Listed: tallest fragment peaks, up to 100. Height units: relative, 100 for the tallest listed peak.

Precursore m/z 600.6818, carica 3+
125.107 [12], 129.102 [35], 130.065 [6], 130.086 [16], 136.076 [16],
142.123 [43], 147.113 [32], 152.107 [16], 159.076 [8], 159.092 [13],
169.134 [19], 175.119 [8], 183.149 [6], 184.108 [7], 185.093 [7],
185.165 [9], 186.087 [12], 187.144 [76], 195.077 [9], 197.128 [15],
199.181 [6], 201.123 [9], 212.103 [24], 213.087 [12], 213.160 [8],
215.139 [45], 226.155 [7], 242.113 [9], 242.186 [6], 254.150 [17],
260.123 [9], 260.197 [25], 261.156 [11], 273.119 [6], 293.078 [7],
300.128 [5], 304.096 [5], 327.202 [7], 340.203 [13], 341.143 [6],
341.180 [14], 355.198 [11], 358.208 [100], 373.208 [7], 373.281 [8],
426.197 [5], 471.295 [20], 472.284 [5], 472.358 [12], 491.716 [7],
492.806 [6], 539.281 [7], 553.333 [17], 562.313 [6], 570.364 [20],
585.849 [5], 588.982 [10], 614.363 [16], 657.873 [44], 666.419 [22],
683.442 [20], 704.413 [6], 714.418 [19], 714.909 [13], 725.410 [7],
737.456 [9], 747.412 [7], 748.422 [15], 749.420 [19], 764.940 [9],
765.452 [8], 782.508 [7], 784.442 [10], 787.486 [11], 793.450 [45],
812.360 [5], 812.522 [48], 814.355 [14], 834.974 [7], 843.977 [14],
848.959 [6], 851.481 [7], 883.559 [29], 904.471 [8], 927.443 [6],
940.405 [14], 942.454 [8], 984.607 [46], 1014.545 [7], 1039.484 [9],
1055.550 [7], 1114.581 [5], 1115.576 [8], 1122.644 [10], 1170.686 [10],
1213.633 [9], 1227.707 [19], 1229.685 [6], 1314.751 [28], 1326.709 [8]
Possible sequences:
1. LTGTISGWTAPKDVILK | confident, 99%
Mods: none
Calculated monoisotopic mass: 1799.0193 Da
Share of listed intensity explained: 52%
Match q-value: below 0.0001
Observed mass: 1799.024 Da
Identified fragments: 129.102 (y(1)-H2O) | 130.086 (y(1)-NH3) | 147.113 (y(1)) | 159.076 (internal TG) | 159.092 (immonium W) | 185.165 (internal VI-CO) | 187.144 (y(3)(2+)) | 197.128 (b(2)-H2O) | 201.123 (internal IS) | 213.160 (internal VI) | 215.139 (b(2)) | 226.155 (internal PK) | 242.113 (internal TGT-H2O) | 242.186 (y(2)-H2O) | 254.150 (b(3)-H2O) | 260.123 (internal TGT) | 260.197 (y(2)) | 341.180 (internal PKD) | 355.198 (b(4)-H2O) | 373.208 (b(4)) | 373.281 (y(3)) | 492.806 (y(9)(2+)) | 553.333 (internal PKDVI) | 585.849 (y(10)(2+)) | 614.363 (y(11)(2+)) | 657.873 (y(12)(2+)) | 666.419 (internal PKDVIL) | 714.418 (y(13)(2+)) | 764.940 (y(14)(2+)) | 784.442 (y(15)-H2O(2+)) | 793.450 (y(15)(2+)) | 812.522 (y(7)) | 834.974 (y(16)-H2O(2+)) | 843.977 (y(16)(2+)) | 883.559 (y(8)) | 984.607 (y(9)) | 1170.686 (y(10)) | 1227.707 (y(11)) | 1314.751 (y(12))

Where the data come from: The sample was taken from Maribacter sp. MAR_2009_72. Recorded for this sample: strain: MAR_2009_72 (DSM 29384); material: cells; medium: HaHa_100V with 0.3 g/L casamino acids; treatment: galactose; dose: 2 g/L; time: harvest at OD600 0.25. Digest: trypsin. MS instrument: Q Exactive HF | fragmentation: HCD.